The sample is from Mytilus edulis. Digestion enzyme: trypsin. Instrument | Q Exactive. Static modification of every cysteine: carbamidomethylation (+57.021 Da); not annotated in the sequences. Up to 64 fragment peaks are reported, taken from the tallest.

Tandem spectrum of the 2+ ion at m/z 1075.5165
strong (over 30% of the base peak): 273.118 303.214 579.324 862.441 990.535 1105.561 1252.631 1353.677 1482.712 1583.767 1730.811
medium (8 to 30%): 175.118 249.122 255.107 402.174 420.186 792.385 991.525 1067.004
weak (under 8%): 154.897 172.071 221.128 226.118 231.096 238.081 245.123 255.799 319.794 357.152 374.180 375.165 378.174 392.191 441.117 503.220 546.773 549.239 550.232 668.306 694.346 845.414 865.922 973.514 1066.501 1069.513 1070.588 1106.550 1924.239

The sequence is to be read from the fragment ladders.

The precursor sits at m/z 1075.5165 with charge 2+, so the neutral mass is 2149.018 Da.

For the y series, read from the C-terminus and start from water plus a proton (19.018):
y1 175.118: +156.100 = R
y2 303.214: +128.096 = K
y4 579.324: +276.110 = a gap consistent with E + F
y5 694.346: +115.022 = D
y7 862.441: +168.095 = a gap consistent with A + P
y8 990.535: +128.094 = K
y9 1105.561: +115.026 = D
y10 1252.631: +147.070 = F
y11 1353.677: +101.046 = T
y12 1482.712: +129.035 = E
y13 1583.767: +101.055 = T
Mass difference, last y ion to MH+: 566.26 = unidentified residues

b ladder as read from the N-terminus, with a proton (1.007) as the base:
b2 172.071: +171.064 = a gap consistent with G + N
b3 273.118: +101.047 = T
b4 420.186: +147.068 = F
b6 668.306: +248.120 = a gap consistent with F + T

Across the two ladders, b 420.186 to the complement of y 1583.767: 147.08 = F

These steps get as far as <gap 171.064>TFFTETFDK<gap 168.095>D<gap 276.110>KR, leaving the gaps open.

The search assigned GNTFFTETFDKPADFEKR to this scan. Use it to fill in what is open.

171.064: GN, 171.064 by calculation
168.095: PA, 168.090 by calculation
276.110: FE, 276.111 by calculation
The whole peptide comes to 2149.012 Da, against 2149.018 measured.

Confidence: near certain
Labelled peaks: 172.071 b2 | 175.118 y1 | 221.128 TF-CO internal | 231.096 TE internal | 245.123 a3 | 249.122 TF internal | 255.107 b3-H2O | 273.118 b3 | 303.214 y2 | 392.191 a4 | 402.174 b4-H2O | 420.186 b4 | 549.239 b5-H2O | 550.232 b5-NH3 | 579.324 y4 | 668.306 b6 | 694.346 y5 | 792.385 y13 2+ | 845.414 y7-NH3 | 862.441 y7 | 865.922 y14 2+ | 973.514 y8-NH3 | 990.535 y8 | 1066.501 parent-H2O 2+ | 1067.004 parent-NH3 2+ | 1105.561 y9 | 1252.631 y10 | 1353.677 y11 | 1482.712 y12 | 1583.767 y13